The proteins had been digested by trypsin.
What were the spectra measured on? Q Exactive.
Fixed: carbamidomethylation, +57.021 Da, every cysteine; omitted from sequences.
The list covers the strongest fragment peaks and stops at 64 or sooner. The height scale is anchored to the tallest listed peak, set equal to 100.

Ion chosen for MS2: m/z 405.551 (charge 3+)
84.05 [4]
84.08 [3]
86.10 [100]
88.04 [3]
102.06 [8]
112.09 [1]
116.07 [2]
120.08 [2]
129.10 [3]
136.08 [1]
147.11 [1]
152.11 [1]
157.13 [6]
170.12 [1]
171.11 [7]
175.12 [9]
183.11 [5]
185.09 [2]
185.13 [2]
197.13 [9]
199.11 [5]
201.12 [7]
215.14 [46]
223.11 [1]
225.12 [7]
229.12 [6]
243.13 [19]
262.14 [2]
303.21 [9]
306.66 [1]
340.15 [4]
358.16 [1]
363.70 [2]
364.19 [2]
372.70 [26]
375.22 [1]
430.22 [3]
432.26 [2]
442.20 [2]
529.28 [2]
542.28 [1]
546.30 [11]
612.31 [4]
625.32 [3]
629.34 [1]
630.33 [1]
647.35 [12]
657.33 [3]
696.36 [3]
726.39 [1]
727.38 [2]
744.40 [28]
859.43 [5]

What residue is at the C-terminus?
R (arginine).

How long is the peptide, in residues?
10 residues.

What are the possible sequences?
* LELDPTNEKR (99%)

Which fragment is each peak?
y1 at 175.12; y2 at 303.21; y3 at 432.26; y4 at 546.30; y5 at 647.35; y6 at 744.40; y6^2 at 372.70; y7 at 859.43; y7^2 at 430.22; b2 at 243.13; y4-NH3 at 529.28; y5-H2O at 629.34; y6-H2O at 726.39; y6-NH3 at 727.38; y6-H2O^2 at 363.70; y6-NH3^2 at 364.19; y9-H2O^2 at 542.28; b2-H2O at 225.12; a2 at 215.14; internal PT-CO at 171.11; internal PT at 199.11; internal LD-CO at 201.12; internal LD at 229.12; internal ELD-H2O at 340.15; internal ELD at 358.16; internal PTNE at 442.20; immonium E-H2O at 84.05; immonium K-NH3 at 84.08; immonium L/I at 86.10; immonium D at 88.04; immonium E at 102.06; immonium R-NH3 at 112.09

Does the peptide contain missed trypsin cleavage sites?
1 in total, after K9.